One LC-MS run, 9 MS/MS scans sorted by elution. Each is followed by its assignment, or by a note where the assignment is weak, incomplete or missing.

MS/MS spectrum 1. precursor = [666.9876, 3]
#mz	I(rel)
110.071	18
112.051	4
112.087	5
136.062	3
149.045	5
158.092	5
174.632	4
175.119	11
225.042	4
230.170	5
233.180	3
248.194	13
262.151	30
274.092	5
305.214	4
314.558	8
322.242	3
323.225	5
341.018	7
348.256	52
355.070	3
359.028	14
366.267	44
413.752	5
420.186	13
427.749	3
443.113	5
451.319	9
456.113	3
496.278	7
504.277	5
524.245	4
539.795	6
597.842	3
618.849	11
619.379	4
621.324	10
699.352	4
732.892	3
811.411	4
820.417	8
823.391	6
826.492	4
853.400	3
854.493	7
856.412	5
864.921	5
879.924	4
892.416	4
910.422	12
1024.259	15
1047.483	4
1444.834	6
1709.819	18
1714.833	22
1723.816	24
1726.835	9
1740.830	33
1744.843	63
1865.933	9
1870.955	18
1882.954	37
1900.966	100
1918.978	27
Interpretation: [TMTpro]-RQQHHSYSS[Phospho]LESR - moderate, 75%; alternatively [TMTpro]-RQQHHSYS[Phospho]SLESR - very weak, 25%
Ions assigned (best match):
immonium H	110.071
immonium R-NH3	112.087
y1-NH3+	158.092
y1+	175.119
y2+	262.151
intact tag	305.214
b4++	427.749
b5++	496.278
y4+	504.277
y9-H3PO4++	524.245
b6++	539.795
b7++	621.324
b9-H3PO4++	699.352
b11-H3PO4++	820.417
y7-H3PO4+	823.391
a4+	826.492
b4+	854.493
y8-H3PO4+	910.422
y9-H3PO4+	1047.483

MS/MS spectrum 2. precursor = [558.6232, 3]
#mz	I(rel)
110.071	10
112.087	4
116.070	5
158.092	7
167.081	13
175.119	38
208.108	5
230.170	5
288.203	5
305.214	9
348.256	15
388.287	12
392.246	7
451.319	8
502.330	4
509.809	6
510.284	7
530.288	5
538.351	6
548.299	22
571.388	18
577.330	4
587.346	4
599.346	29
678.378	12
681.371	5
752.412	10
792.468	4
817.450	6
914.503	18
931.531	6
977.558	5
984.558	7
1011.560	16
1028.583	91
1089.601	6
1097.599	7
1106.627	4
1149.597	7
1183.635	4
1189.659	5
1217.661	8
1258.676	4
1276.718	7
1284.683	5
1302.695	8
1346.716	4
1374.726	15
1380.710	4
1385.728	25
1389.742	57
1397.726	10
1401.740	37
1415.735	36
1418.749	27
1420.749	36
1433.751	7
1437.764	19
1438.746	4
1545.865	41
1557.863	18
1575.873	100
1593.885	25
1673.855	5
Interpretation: [TMTpro]-SSS[Phospho]PPRTTTTVR - moderate, 80%; alternatively [TMTpro]-SS[Phospho]SPPRTTTTVR - very weak, 15%
Ions assigned (best match):
immonium R-NH3	112.087
y1-NH3+	158.092
y1+	175.119
intact tag	305.214
b1+	392.246
b3-H3PO4+	548.299
y5+	577.330
y6+	678.378
y7-NH3+	817.450
y8-NH3+	914.503
y8+	931.531
y9-NH3+	1011.560
y9+	1028.583
y10-H3PO4+	1097.599
b10-H3PO4+	1302.695
precursor+	1673.855

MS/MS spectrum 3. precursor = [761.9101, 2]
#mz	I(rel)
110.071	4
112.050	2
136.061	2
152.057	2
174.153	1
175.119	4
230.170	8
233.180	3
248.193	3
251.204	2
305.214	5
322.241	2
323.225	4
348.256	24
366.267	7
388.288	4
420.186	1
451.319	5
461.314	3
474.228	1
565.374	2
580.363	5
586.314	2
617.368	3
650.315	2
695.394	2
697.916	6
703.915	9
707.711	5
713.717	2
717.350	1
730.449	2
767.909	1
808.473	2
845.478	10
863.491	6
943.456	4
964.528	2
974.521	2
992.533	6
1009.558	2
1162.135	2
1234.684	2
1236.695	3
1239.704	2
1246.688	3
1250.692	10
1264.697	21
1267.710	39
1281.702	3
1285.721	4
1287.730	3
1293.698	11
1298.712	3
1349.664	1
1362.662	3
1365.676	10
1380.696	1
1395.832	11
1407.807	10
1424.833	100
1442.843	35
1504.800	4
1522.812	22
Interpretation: [TMTpro]-RS[Phospho]SLDEK[TMTpro] - weak, 55%; alternatively [TMTpro]-RSS[Phospho]LDEK[TMTpro] - very weak, 35%
Ions assigned (best match):
intact tag	305.214
y1+	451.319
b1+	461.314
y2+	580.363
b3-H3PO4+	617.368
y3+	695.394
b4-H3PO4+	730.449
y4+	808.473
b5-H3PO4+	845.478
b5+	943.456
y6-H3PO4+	964.528
b6-H3PO4+	974.521
precursor+	1522.812

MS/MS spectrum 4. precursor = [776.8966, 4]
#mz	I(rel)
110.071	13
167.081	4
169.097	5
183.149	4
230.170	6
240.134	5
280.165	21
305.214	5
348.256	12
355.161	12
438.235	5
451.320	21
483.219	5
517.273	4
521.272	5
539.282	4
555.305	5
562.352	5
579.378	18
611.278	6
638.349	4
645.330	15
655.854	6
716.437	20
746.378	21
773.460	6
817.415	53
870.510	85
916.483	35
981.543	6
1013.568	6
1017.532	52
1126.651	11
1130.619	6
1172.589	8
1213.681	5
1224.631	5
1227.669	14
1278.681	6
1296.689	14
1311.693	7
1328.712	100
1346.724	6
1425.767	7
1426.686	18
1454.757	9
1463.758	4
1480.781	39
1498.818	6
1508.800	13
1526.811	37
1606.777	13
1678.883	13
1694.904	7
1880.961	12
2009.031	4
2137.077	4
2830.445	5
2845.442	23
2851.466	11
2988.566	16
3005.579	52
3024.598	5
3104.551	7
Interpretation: [TMTpro]-SRPEVS[Phospho]ALSDPTPAADQQPGHQK[TMTpro] - moderate, 65%; alternatively [TMTpro]-S[Phospho]RPEVSALSDPTPAADQQPGHQK[TMTpro] - very weak, 25%; alternatively [TMTpro]-SRPEVSALS[Phospho]DPTPAADQQPGHQK[TMTpro] - very weak, 5%
Ions assigned (best match):
immonium H	110.071
int(PA)	169.097
int(PAA)	240.134
intact tag	305.214
int(PAAD)	355.161
y9+++	438.235
y1+	451.320
int(PAADQ)	483.219
y7-NH3++	555.305
y2-NH3+	562.352
y2+	579.378
int(PAADQQ)	611.278
y3+	716.437
y4+	773.460
y5+	870.510
y6-NH3+	981.543
b7-H3PO4+	1013.568
b9-H3PO4+	1213.681
b8+	1224.631
b10-H3PO4+	1328.712
b11-H3PO4+	1425.767
b10+	1426.686
y11-NH3+	1463.758
y11+	1480.781
b12-H3PO4+	1526.811
b12-H2O+	1606.777
y13+	1678.883
b14-H3PO4+	1694.904
b17-H3PO4+	2009.031
b18-H3PO4+	2137.077
precursor+	3104.551

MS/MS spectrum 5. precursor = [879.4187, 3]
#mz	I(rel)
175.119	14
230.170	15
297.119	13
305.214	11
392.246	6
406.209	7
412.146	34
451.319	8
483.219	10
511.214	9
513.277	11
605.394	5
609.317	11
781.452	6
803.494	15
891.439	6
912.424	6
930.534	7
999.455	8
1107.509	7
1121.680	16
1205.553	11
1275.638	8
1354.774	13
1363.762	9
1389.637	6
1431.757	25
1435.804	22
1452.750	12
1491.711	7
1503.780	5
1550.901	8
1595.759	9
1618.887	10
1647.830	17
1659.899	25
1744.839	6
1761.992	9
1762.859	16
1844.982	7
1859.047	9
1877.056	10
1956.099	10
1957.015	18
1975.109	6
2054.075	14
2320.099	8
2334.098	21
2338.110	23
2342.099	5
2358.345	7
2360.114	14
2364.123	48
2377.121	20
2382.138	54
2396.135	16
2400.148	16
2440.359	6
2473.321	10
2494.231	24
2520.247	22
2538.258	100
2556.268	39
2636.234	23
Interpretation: [TMTpro]-ST[Phospho]SVDDTDK[TMTpro]SSSEGFMVR - weak, 45%; alternatively [TMTpro]-STS[Phospho]VDDTDK[TMTpro]SSSEGFMVR - weak, 40%
Ions assigned (best match):
y1+	175.119
intact tag	305.214
b1+	392.246
y5+	609.317
b6-H3PO4+	891.439
y8+	912.424
y9+	999.455
b8-H3PO4+	1107.509
y10+	1431.757
y12+	1647.830
y13-H2O+	1744.839
y13+	1762.859
precursor+	2636.234

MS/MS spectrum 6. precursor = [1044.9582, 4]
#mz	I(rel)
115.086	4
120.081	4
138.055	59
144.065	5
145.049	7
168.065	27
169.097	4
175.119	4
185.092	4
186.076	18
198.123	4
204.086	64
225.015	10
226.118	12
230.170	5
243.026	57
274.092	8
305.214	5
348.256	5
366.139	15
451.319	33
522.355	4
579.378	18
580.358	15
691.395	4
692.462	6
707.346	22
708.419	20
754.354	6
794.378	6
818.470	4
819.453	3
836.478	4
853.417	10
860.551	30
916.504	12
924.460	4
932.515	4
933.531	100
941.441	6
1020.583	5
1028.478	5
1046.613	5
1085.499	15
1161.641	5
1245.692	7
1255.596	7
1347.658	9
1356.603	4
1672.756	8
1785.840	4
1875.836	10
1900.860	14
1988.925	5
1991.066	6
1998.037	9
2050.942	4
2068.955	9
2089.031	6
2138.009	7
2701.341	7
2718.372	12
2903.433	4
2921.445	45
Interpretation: [TMTpro]-LRNEDYHDYSSTDVS[Phospho]PEESPSEGLGSFSPGSYQR - weak, 60%; alternatively [TMTpro]-LRNEDYHDYSSTDVSPEES[Phospho]PSEGLGSFSPGSYQR - very weak, 25%; alternatively [TMTpro]-LRNEDYHDYSSTDVSPEESPS[Phospho]EGLGSFSPGSYQR - very weak, 5%
Ions assigned (best match):
immonium F	120.081
y1+	175.119
intact tag	305.214
y6+	707.346
y7+	794.378
b5+	932.515
y8+	941.441
y9+	1028.478
y10+	1085.499
y12+	1255.596
b8+	1347.658
b12+	1785.840
b13+	1900.860
b15-H3PO4+	2068.955

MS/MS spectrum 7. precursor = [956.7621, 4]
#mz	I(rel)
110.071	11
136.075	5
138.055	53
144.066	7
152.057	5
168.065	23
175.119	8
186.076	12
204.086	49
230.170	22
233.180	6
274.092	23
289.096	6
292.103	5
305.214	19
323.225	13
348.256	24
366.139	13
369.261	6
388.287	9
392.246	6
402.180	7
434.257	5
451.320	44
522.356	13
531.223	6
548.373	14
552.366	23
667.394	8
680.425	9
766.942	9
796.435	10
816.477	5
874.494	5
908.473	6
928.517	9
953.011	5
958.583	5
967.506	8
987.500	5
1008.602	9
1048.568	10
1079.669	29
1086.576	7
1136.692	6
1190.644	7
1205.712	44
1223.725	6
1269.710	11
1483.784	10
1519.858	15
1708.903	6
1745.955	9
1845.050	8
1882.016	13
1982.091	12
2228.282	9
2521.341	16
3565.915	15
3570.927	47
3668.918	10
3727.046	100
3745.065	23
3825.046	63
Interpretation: [TMTpro]-K[TMTpro]LGGDGS[Phospho]PTQVDVSQFGSFK[TMTpro]EDTK[TMTpro] - strong, 85%; alternatively [TMTpro]-K[TMTpro]LGGDGSPT[Phospho]QVDVSQFGSFK[TMTpro]EDTK[TMTpro] - very weak, 15%
Ions assigned (best match):
intact tag	305.214
b1++	369.261
y1+	451.320
y2+	552.366
y3+	667.394
y4+	796.435
y13++	1048.568
b5+	1079.669
b6+	1136.692
b7-H3PO4+	1205.712
b9-H2O+	1483.784
y8+	1519.858
b12-H3PO4+	1745.955
y11+	1882.016
y17+	2521.341

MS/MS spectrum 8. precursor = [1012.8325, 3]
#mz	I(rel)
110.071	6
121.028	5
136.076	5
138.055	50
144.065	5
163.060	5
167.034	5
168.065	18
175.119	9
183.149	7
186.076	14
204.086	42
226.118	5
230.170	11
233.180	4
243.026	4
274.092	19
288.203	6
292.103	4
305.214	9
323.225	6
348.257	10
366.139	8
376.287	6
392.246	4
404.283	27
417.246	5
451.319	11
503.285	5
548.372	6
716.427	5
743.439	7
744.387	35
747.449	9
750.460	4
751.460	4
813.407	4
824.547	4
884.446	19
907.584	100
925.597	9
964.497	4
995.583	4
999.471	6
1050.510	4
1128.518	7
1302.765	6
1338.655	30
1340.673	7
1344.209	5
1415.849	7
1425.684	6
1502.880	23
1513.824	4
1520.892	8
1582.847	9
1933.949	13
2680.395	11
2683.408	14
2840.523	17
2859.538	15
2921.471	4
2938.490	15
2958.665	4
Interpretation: [TMTpro]-SK[TMTpro]T[Phospho]PPSNLSPIEDAS[Phospho]PTEELR - strong, 90%; alternatively [TMTpro]-SK[TMTpro]TPPS[Phospho]NLSPIEDAS[Phospho]PTEELR - very weak, 10%
Ions assigned (best match):
y1+	175.119
y2+	288.203
intact tag	305.214
b1+	392.246
y3+	417.246
b3++	503.285
y6+	744.387
y7-H3PO4+	813.407
b2+	824.547
y8-H3PO4+	884.446
b3-H3PO4+	907.584
y9-H3PO4+	999.471
y10-H3PO4+	1128.518
b7-H3PO4+	1302.765
y12-H3PO4+	1338.655
b8-H3PO4+	1415.849
y13-H3PO4+	1425.684
b9-H3PO4+	1502.880
b8+	1513.824
b9-H2O+	1582.847
y18-H3PO4+	1933.949

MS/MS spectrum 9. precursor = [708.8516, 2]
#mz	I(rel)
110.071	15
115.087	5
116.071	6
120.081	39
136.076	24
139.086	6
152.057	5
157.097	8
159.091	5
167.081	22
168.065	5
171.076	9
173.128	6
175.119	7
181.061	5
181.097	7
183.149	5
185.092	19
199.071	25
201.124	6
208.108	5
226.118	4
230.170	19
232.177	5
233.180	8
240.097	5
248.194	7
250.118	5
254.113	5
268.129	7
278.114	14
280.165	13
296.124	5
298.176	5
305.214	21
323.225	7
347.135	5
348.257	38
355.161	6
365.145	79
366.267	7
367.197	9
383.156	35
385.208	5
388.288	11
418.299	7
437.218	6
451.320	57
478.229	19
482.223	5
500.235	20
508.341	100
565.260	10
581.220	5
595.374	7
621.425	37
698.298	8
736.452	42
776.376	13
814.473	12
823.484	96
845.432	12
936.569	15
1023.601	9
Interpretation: [Acetyl]-SS[Phospho]PSLSDLGK[TMTpro] - moderate, 75%; alternatively [Acetyl]-S[Phospho]SPSLSDLGK[TMTpro] - very weak, 20%
Ions assigned (best match):
int(PS-CO)	157.097
int(PS-H2O)	167.081
int(SL-CO)	173.128
int(PS)	185.092
b2-H3PO4+	199.071
int(SL)	201.124
int(PSL-H2O)	280.165
b3-H3PO4+	296.124
int(PSL)	298.176
intact tag	305.214
b4-H3PO4+	383.156
int(PSLS)	385.208
y1+	451.320
int(PSLSD)	500.235
y2+	508.341
y3+	621.425
b7-H3PO4+	698.298
y4+	736.452
y5+	823.484
y6+	936.569
y7+	1023.601

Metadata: The material is from Rattus norvegicus. The sample: material: hippocampus; time: aged (70 weeks old at start); extract: phosphopeptide enrichment; tmt mix: ethanol gavage and water gavage rats; fraction: 5. Enzyme used for proteolysis: trypsin. The instrument was Q Exactive HF.